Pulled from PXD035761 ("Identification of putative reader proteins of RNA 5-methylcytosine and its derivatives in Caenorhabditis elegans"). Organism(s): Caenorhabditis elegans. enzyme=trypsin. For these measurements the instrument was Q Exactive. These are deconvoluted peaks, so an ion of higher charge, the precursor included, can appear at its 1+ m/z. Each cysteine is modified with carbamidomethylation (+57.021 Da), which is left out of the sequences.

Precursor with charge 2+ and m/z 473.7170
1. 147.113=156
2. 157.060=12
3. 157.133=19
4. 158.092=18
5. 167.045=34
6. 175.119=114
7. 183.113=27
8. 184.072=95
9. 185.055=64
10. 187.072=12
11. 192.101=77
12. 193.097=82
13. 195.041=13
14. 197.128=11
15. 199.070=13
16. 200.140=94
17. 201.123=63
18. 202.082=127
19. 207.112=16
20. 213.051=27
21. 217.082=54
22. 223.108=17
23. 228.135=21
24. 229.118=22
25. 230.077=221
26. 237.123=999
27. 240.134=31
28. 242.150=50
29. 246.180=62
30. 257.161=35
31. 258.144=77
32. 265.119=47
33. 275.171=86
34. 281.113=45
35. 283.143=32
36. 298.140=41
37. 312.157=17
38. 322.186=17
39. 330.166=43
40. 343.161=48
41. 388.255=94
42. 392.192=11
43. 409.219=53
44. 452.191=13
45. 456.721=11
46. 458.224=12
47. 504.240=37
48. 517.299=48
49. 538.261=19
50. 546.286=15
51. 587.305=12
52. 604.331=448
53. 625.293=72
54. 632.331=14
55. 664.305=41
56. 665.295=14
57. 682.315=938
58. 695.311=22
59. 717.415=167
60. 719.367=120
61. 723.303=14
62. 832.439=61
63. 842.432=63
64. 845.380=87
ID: TYGSESFR [0.99]
Mods: none
Theoretical neutral mass: 945.4192 Da
Error: +0.2 ppm
Backbone bonds with an ion: 7 of 7
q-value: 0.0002
Source protein: High mobility group protein hmg-12 (hmg-12, G5EDQ2)
Position in protein: 16-23
Species: Caenorhabditis elegans
Fragment annotation: 175.119 = y_1; 322.186 = y_2; 409.219 = y_3; 538.261 = y_4; 625.293 = y_5; 682.315 = y_6; 845.380 = y_7; 265.119 = b_2; 158.092 = y_1-NH3; 392.192 = y_3-NH3; 664.305 = y_6-H2O; 665.295 = y_6-NH3; 237.123 = a_2; 199.070 = int(SE-H2O); 217.082 = int(SE)